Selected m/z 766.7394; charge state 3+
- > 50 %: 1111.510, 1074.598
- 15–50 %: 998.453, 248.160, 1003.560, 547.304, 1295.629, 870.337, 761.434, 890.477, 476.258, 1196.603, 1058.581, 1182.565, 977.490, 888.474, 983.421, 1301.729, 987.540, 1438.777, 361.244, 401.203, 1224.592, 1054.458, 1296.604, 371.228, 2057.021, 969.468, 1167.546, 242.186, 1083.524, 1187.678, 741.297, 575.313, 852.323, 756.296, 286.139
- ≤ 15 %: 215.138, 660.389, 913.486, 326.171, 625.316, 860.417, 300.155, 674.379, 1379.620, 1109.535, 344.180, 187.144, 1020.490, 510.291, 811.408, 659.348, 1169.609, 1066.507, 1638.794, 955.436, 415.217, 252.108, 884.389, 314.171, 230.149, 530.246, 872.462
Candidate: LKETEQMHNIALETIADITK (confident, 99%)
PTMs: none
Monoisotopic mass: 2297.1937 Da
Precursor mass error: +1.2 ppm
Share of listed intensity explained: 60%
Cleavages seen: 13 of 19
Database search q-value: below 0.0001
Residues the ladder does not order: L1-K2, T4-M7, A16-D17, T19-K20
Peaks accounted for: 187.144 [int TI-CO], 215.138 [int TI], 230.149 [y2-H2O], 242.186 [b2], 248.160 [y2], 252.108 [int HN], 300.155 [int IAD], 314.171 [int ALE], 326.171 [int LET-H2O], 344.180 [int LET], 361.244 [y3], 371.228 [b3], 401.203 [int TIAD], 415.217 [int ALET], 547.304 [y5], 660.389 [y6], 761.434 [y7], 811.408 [b14-NH3++], 860.417 [b7], 872.462 [y8-H2O], 890.477 [y8], 969.468 [b17++], 1003.560 [y9], 1020.490 [y18-NH3++], 1074.598 [y10], 1083.524 [a9], 1111.510 [b9], 1187.678 [y11], 1196.603 [a10], 1224.592 [b10], 1295.629 [b11], 1301.729 [y12], 1438.777 [y13], 1638.794 [b14], 2057.021 [y18]

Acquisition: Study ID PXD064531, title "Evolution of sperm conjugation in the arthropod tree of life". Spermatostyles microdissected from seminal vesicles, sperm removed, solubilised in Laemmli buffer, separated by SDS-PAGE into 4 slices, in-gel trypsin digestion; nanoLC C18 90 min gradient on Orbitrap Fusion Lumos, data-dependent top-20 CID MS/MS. Sample conditions: organism: Cuerna striata; material: spermatostyles (pooled from several males); extract: SDS-PAGE gel slice, in-gel tryptic digest; fraction: gel slice 3. The digest was prepared with trypsin. Measured on Orbitrap Fusion Lumos.